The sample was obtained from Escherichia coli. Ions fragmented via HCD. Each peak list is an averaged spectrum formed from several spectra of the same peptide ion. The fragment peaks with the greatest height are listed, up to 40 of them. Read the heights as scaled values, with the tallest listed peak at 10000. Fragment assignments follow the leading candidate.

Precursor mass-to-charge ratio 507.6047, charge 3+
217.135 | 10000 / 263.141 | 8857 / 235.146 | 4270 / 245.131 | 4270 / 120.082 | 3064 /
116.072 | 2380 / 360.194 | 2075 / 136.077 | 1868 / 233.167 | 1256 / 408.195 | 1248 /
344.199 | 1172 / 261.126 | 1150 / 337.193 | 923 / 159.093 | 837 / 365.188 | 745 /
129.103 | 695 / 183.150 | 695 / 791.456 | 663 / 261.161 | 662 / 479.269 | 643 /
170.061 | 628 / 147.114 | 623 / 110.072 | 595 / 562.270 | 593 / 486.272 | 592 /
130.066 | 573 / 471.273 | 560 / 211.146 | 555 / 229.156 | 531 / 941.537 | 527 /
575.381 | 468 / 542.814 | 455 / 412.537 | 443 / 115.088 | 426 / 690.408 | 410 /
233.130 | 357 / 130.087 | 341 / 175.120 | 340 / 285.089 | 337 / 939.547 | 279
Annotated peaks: 147.114 (y1), 575.381 (y5), 690.408 (y6), 791.456 (y7), 261.161 (b2), 562.270 (b4), 129.103 (y1-H2O), 130.087 (y1-NH3), 229.156 (y4-NH3++), 337.193 (y6-NH3++), 941.537 (y9-H2O), 471.273 (y9-H2O++), 233.167 (a2), 120.082 (imm(F)), 159.093 (imm(W))
Proposed peptide: IFWDPATDTLTIK
Reliability: 99%
Mods: none | Calculated mass: 1519.7922 Da | Matched intensity: 21% | Backbone bonds with an ion: 6 of 12 | From protein: Nucleoid-associated protein YejK (yejK, P33920) | Stretches of unproven order: I1-F2, W3-D4, P5-A6, T9-I12